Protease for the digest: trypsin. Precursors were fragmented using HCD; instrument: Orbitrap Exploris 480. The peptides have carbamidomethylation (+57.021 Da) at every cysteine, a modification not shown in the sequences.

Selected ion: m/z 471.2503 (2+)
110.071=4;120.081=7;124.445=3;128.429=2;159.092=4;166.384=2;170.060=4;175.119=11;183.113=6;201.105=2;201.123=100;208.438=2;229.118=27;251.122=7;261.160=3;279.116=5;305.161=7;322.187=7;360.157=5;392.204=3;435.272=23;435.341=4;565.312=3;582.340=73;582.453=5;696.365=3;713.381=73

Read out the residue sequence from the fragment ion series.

With m/z 471.2503 and charge 2+, the precursor has a neutral mass of 940.486 Da.

y fragments, read from the C-terminus, starting with one water and one proton (19.018):
y1 175.119: +156.101 = R
y2 322.187: +147.068 = F
y3 435.272: +113.085 = L/I
y4 582.340: +147.068 = F
y5 713.381: +131.041 = M
MH+ - last y ion: 228.11 = a mass that would fit D + L/I, or E + V, or M + P

The b series is read from the N-terminus and starts from a proton (1.007):
b2 229.118: +228.111 = a mass that would fit D + L/I, or E + V, or M + P
b3 360.157: +131.039 = M

From these steps alone: [228.111]MFLFR. I and L are not distinguished.

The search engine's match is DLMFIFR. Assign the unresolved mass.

228.111: DL, 228.111 by calculation
Total: 940.484 Da calculated, 940.486 Da from the precursor.

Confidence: firm, 98%
Fragment assignments: y1 +R 175.119; y2 +F 322.187; y3 +I 435.272; y4 +F 582.340; y5 +M 713.381; b2 +DL 229.118; b3 +M 360.157; y2-NH3 305.161; y4-NH3 565.312; a2 201.123; MF-CO internal 251.122; FI internal 261.160; MF internal 279.116; LMF internal 392.204; imm. F 120.081